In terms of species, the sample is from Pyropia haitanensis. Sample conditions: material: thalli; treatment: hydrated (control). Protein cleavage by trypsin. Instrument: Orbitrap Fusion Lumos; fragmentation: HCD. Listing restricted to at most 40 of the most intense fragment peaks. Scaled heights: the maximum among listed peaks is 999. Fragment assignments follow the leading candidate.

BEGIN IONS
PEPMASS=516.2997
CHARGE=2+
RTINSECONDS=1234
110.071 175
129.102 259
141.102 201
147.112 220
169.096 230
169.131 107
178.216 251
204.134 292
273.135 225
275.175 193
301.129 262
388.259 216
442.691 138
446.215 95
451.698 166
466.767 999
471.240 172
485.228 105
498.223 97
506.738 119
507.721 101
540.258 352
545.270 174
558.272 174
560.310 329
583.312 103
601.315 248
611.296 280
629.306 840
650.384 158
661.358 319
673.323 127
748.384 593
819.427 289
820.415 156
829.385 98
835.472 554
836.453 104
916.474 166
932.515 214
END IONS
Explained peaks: 147.112: y1; 388.259: y3; 650.384: y5; 835.472: y7; 932.515: y8; 466.767: y8 2+; 545.270: b5; 129.102: y1-H2O; 169.131: a2
Proposed peptides:
1. VPGQYVQIK	99%
Modifications: none; Error: +3.6 ppm; Explained intensity: 29%; Bonds covered: 6 of 8; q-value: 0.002; Protein: Uncharacterized protein (I4F81_007068, A0ACC3C3Y6); Residues the ladder does not order: G3-Q4, Q7-I8